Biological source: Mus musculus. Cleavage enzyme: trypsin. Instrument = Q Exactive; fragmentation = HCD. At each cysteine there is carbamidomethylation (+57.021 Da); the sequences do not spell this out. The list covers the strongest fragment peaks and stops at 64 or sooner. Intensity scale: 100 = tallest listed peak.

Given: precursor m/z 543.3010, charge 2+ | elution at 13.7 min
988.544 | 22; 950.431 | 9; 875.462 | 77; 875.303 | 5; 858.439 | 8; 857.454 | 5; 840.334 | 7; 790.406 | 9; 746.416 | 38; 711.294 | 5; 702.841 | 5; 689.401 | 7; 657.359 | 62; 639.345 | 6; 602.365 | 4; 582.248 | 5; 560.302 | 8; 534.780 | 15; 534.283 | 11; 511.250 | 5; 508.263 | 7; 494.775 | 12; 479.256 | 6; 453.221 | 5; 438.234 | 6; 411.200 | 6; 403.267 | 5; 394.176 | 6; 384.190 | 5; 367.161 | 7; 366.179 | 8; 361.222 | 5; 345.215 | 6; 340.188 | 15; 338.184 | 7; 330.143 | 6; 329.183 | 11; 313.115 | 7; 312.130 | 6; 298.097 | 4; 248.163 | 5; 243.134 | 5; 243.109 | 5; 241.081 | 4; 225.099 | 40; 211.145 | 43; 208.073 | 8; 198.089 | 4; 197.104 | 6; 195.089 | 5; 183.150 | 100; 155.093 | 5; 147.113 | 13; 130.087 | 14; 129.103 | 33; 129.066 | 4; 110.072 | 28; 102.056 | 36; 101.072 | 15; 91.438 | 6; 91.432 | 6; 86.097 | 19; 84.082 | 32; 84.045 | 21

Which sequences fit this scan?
{"PLEGSTRPTK": "99%"}

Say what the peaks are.
84.045 -> imm. E-H2O; 84.082 -> imm. K-NH3; 86.097 -> imm. L/I; 102.056 -> imm. E; 129.103 -> y1-H2O; 130.087 -> y1-NH3; 147.113 -> y1; 183.150 -> a2; 211.145 -> b2; 243.134 -> int. LE; 248.163 -> y2; 340.188 -> b3; 345.215 -> y3; 438.234 -> y8(2+); 494.775 -> y9(2+); 602.365 -> y5; 689.401 -> y6; 746.416 -> y7; 857.454 -> y8-H2O; 858.439 -> y8-NH3; 875.462 -> y8; 988.544 -> y9

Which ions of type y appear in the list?
y1, y2, y3, y5, y6, y7, y8 and y9.

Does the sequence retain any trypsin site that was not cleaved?
No.

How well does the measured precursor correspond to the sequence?
Taking 543.3011 as the calculated m/z, the error equals -0.2 ppm.

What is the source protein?
Adipocyte enhancer-binding protein 1 (Aebp1, Q640N1), residues 106 to 115.